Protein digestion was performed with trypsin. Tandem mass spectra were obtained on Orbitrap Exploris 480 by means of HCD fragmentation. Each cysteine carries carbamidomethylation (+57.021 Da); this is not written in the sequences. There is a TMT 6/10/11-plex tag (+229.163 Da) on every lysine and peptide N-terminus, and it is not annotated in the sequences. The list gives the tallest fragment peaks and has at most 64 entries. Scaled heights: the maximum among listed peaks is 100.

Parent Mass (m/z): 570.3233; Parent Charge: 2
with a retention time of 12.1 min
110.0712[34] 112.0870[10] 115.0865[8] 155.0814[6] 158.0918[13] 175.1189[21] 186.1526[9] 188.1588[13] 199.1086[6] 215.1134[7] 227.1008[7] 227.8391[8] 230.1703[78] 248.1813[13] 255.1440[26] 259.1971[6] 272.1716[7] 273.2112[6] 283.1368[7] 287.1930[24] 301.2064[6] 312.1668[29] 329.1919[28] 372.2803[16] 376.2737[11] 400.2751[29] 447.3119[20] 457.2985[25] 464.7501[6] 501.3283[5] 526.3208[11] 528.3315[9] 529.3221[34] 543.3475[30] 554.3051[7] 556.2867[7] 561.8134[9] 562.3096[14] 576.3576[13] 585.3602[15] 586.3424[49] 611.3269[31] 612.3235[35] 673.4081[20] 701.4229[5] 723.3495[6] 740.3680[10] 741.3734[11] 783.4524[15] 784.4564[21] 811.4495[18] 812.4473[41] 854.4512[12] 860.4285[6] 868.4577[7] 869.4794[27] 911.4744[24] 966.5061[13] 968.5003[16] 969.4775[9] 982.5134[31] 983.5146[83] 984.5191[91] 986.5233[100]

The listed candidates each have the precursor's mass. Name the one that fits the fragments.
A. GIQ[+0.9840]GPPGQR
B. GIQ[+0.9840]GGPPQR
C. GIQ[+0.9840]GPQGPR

It's C: GIQ[+0.9840]GPQGPR. Counting the matched b and y ions gives 8 for A, 8 for B and 11 for C.

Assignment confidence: 98%
Peak annotations:
mz,ion
112.0870,immonium R-17
158.0918,y1-17
175.1189,y1
230.1703,tag ion
255.1440,y2-17
259.1971,a1
272.1716,y2
287.1930,b1
312.1668,y3-17
329.1919,y3
372.2803,a2
400.2751,b2
501.3283,a3
529.3221,b3
554.3051,y5
561.8134,precursor-17^2+
586.3424,b4
611.3269,y6
723.3495,y7-17
740.3680,y7
783.4524,a6
811.4495,b6